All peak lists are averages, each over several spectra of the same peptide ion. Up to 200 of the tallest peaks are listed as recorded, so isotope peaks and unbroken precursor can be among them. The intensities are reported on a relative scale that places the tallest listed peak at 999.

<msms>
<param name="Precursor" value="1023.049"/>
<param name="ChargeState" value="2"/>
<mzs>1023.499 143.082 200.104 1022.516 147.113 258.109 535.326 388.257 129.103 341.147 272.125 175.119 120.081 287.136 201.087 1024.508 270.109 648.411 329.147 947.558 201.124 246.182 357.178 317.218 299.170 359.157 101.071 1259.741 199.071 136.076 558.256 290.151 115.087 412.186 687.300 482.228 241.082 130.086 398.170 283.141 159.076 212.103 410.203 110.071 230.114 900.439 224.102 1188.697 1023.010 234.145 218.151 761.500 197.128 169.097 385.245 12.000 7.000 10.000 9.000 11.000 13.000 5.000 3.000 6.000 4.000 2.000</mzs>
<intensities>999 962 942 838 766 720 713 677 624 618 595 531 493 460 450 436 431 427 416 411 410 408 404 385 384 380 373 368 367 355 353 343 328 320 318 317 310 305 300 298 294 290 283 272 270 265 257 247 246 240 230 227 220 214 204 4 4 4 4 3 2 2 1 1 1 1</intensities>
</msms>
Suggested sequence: AAESAQEVAQIADIIFAAVK
Est. probability: 99%
Modifications: none; Formula: C91H149N23O30; Theoretical neutral mass: 2044.0841 Da; Explained intensity: 64%; Bonds covered: 15 of 19; From protein: Pyrroline-5-carboxylate reductase (proC, P0A9L8); Residues: 53-72; Protein's organism: Escherichia coli; Order not fixed by the main ion series: A5-Q6, Q10-I11, A12-D13
Labelled peaks: imm(Q) = 101.071, a2 = 115.087, imm(F) = 120.081, y1-H2O = 129.103, y1-NH3 = 130.086, b2 = 143.082, y1 = 147.113, internal SA = 159.076, internal AQ = 200.104, internal AE = 201.087, internal QE-CO = 230.114, y2 = 246.182, internal QE = 258.109, b3 = 272.125, internal SAQ = 287.136, internal FAA = 290.151, internal VAQ = 299.170, y3 = 317.218, internal AQE = 329.147, b4-H2O = 341.147, internal QEV = 357.178, b4 = 359.157, y4 = 388.257, b5-H2O = 412.186, y5 = 535.326, b6 = 558.256, y6 = 648.411, b7 = 687.300, y7 = 761.500, y9 = 947.558, y11 = 1188.697, y12 = 1259.741

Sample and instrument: This one is from Escherichia coli. Fragment ions were generated by HCD.